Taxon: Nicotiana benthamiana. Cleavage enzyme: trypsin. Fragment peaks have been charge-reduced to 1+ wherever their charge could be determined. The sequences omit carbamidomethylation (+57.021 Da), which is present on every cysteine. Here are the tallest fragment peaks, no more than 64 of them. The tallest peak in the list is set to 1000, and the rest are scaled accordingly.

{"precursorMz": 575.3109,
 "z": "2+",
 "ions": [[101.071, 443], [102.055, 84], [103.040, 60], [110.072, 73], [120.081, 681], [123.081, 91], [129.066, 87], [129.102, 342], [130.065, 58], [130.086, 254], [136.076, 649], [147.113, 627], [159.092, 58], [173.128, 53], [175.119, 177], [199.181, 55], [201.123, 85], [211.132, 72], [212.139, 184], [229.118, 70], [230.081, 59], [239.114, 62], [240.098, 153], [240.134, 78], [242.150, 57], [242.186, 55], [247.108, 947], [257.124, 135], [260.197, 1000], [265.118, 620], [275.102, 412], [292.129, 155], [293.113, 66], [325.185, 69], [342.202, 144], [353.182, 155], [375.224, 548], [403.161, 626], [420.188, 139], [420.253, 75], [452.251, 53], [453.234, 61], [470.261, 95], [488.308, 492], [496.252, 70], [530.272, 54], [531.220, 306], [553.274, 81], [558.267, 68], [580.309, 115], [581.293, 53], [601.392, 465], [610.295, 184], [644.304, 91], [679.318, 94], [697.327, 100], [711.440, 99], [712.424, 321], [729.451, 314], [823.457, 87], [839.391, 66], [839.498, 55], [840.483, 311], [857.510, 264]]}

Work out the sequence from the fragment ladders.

The neutral mass calculated from the precursor m/z 575.3109 and charge 2+ is 1148.607 Da.

y series, reading in from the C-terminus, initial value water plus a proton (19.018):
y1 147.113: +128.095 = K
y2 260.197: +113.084 = L/I
y3 375.224: +115.027 = D
y4 488.308: +113.084 = L/I
y5 601.392: +113.084 = L/I
y6 729.451: +128.059 = Q
y7 857.510: +128.059 = Q
The last y ion falls 292.10 short of MH+, which corresponds to perhaps E + Y (order unknown)

Sequence with mass gaps: <292.10>QQLLDLK. I and L are not distinguished.

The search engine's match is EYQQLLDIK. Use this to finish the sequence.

EY accounts for the 292.10 gap (calc. 292.106).
The whole peptide comes to 1148.608 Da, against 1148.607 measured.

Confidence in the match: 0.99
Fragment ions:
immonium Q	101.071
a1	102.055
y1-H2O	129.102
y1-NH3	130.086
immonium Y	136.076
y1	147.113
internal LD-CO	201.123
internal LD	229.118
internal QL	242.150
y2-H2O	242.186
internal QQ	257.124
y2	260.197
a2	265.118
b2-H2O	275.102
internal YQ	292.129
b2	293.113
internal LLD	342.202
y3	375.224
b3-H2O	403.161
internal YQQ	420.188
y7-H2O++	420.253
internal QLLD	470.261
y4	488.308
b4-H2O	531.220
y5	601.392
b5-H2O	644.304
y6-H2O	711.440
y6-NH3	712.424
y6	729.451
y7-H2O	839.498
y7-NH3	840.483
y7	857.510